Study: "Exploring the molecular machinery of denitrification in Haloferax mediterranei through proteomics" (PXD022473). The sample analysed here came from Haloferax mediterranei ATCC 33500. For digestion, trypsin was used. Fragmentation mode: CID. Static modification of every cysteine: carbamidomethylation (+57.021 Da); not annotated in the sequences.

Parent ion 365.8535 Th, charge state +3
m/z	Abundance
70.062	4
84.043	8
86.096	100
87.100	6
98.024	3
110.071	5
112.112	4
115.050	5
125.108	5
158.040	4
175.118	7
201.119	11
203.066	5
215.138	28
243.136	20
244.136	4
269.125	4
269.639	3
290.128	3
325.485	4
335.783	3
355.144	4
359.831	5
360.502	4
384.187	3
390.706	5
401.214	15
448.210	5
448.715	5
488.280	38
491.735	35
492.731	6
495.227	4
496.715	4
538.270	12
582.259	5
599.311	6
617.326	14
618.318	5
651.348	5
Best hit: LSDELHPER (confident)
Modifications: none; Molecular formula: C46H74N14O17; Monoisotopic mass: 1094.5356 Da; Precursor mass error: +2.8 ppm; Source protein: Small ribosomal subunit protein uS4 (rpsD, I3R8A8); Residues: 162-170; Organism: Haloferax mediterranei; Measured neutral mass: 1094.539 Da
Annotated peaks:
m/z 70.06: imm. P
m/z 84.04: imm. E-H2O
m/z 86.10: imm. L/I
m/z 87.10: imm. L/I isotope
m/z 110.07: imm. H
m/z 175.12: y1
m/z 201.12: b2
m/z 203.07: SD internal
m/z 269.64: y4++
m/z 384.19: y3-NH3
m/z 390.71: y6++
m/z 401.21: y3
m/z 448.21: y7++
m/z 448.72: y7++ isotope
m/z 491.74: y8++
m/z 538.27: y4
m/z 651.35: y5